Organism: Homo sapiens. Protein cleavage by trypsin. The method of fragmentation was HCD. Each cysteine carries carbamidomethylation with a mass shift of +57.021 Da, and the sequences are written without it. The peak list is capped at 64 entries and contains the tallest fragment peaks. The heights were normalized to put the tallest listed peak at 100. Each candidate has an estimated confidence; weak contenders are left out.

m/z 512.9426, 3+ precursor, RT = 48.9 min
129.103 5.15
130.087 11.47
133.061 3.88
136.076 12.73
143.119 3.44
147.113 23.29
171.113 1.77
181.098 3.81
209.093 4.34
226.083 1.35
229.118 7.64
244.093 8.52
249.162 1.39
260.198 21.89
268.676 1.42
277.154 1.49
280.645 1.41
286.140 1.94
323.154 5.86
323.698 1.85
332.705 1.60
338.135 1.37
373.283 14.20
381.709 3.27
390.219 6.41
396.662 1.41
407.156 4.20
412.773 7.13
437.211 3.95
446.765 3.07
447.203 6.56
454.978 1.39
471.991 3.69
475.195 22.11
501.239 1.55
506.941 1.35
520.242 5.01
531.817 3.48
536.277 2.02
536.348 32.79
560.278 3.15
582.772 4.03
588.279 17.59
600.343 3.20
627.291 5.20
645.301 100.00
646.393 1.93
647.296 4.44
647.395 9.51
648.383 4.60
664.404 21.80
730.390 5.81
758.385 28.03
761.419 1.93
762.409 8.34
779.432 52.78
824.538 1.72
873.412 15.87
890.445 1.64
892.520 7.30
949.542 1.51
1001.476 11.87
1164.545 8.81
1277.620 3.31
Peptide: [-17.0265]-QPEHLGLDQYIIK - near certain
Chemical formula: C71H109N17O21 | Calculated monoisotopic mass: 1535.7984 Da | Precursor error: +4.9 ppm | Intensity explained: 91% | Cleavages seen: 11 of 12 | Protein match: Calcium uptake protein 1, mitochondrial (MICU1, Q9BPX6) | Residues: 162-174 | Species: Homo sapiens | Precursor neutral mass: 1535.806 Da | Order not fixed by the main ion series: Q1-P2
Peak identities:
129.103 5.15 "y1-H2O"
130.087 11.47 "y1-NH3"
133.061 3.88 "unknown"
136.076 12.73 "imm(Y)"
143.119 3.44 "internal LG-CO"
147.113 23.29 "y1"
171.113 1.77 "internal LG"
181.098 3.81 "a2"
209.093 4.34 "b2"
226.083 1.35 "unknown"
229.118 7.64 "internal LD"
244.093 8.52 "internal DQ"
249.162 1.39 "internal YI-CO"
260.198 21.89 "y2"
268.676 1.42 "y4++"
277.154 1.49 "internal YI"
280.645 1.41 "unknown"
286.140 1.94 "internal GLD"
323.154 5.86 "b6++"
323.698 1.85 "unknown"
332.705 1.60 "y5++"
338.135 1.37 "b3"
373.283 14.20 "y3"
381.709 3.27 "y6-NH3++"
390.219 6.41 "y6++"
396.662 1.41 "unknown"
407.156 4.20 "internal DQY"
412.773 7.13 "unknown"
437.211 3.95 "b8++"
446.765 3.07 "y7++"
447.203 6.56 "a4"
454.978 1.39 "unknown"
471.991 3.69 "unknown"
475.195 22.11 "b4"
501.239 1.55 "b9++"
506.941 1.35 "p-H2O+++"
520.242 5.01 "internal LDQY"
531.817 3.48 "y9++"
536.277 2.02 "unknown"
536.348 32.79 "y4"
560.278 3.15 "unknown"
582.772 4.03 "b10++"
588.279 17.59 "b5"
600.343 3.20 "y10++"
627.291 5.20 "b6-H2O"
645.301 100.00 "b6"
646.393 1.93 "unknown"
647.296 4.44 "unknown"
647.395 9.51 "unknown"
648.383 4.60 "unknown"
664.404 21.80 "y5"
730.390 5.81 "a7"
758.385 28.03 "b7"
761.419 1.93 "y6-H2O"
762.409 8.34 "y6-NH3"
779.432 52.78 "y6"
824.538 1.72 "unknown"
873.412 15.87 "b8"
890.445 1.64 "unknown"
892.520 7.30 "y7"
949.542 1.51 "y8"
1001.476 11.87 "b9"
1164.545 8.81 "b10"
1277.620 3.31 "b11"